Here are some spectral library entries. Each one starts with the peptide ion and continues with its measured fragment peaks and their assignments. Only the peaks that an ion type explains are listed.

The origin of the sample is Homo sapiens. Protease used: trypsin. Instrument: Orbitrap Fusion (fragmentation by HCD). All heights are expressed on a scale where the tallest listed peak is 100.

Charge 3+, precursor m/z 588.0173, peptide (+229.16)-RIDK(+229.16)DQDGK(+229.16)
230.170:100.00 "intact tag"
376.275:20.91 "y1"
386.272:5.29 "b1"
433.296:57.71 "y2"
535.323:13.39 "b5-NH3^2"
543.835:44.02 "b5^2"
548.323:3.81 "y3"
574.835:12.40 "y6^2"
582.009:8.88 "prec-H2O^3"
582.341:44.02 "prec-NH3^3"
597.358:6.49 "b3-NH3"
614.382:19.74 "b3"
632.349:3.73 "y7^2"
656.871:6.63 "b7-NH3^2"
659.360:5.80 "y4-NH3"
665.375:25.81 "b7^2"
676.385:23.98 "y4"
688.891:9.66 "y8^2"
791.415:3.53 "y5"
Match probability: 0.99